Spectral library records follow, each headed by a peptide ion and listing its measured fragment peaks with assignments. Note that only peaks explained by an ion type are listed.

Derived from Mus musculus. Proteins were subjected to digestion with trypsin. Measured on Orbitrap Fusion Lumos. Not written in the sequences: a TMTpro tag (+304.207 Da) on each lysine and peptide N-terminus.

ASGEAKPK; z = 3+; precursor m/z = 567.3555
305.21 21% = intact tag
348.25 6% = a1
376.25 21% = b1
451.32 11% = y1
463.28 7% = b2
520.30 4% = b3
548.37 100% = y2
649.34 15% = b4
720.38 12% = b5
980.67 7% = y3
1051.71 14% = y4
1124.68 8% = a6
1152.68 52% = b6
1237.77 7% = y6
1324.80 22% = y7
Confidence: 99%

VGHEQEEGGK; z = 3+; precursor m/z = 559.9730
110.07 22% = Imm-H
240.10 11% = internal EQ-H2O
258.11 10% = internal EQ
305.21 11% = intact tag
404.28 17% = b1
419.23 7% = b5-H2O(2+)
451.32 17% = y1
461.30 42% = b2
467.25 12% = y6-H2O(2+)
508.34 38% = y2
565.36 92% = y3
570.37 49% = a3
585.79 7% = b8(2+)
598.36 100% = b3
676.39 11% = y4-H2O
694.40 55% = y4
699.41 24% = a4
727.40 93% = b4
805.43 11% = y5-H2O
823.44 35% = y5
827.46 17% = a5
855.46 76% = b5
934.47 11% = y6-NH3
951.50 10% = y6
956.51 9% = a6
984.50 43% = b6
1113.54 19% = b7
Confidence: 99%

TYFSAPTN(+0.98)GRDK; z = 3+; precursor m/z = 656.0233
305.21 15% = intact tag
406.26 17% = b1
451.32 23% = y1
566.35 17% = y2
569.33 14% = b2
716.39 12% = b3
779.47 100% = y4
785.41 7% = b4-H2O
803.43 18% = b4
856.45 8% = b5-H2O
874.46 22% = b5
894.50 13% = y5
1092.60 20% = y7
1187.59 19% = b8
1250.67 8% = y9
1515.74 5% = b11
1560.80 12% = y11
Confidence: 99%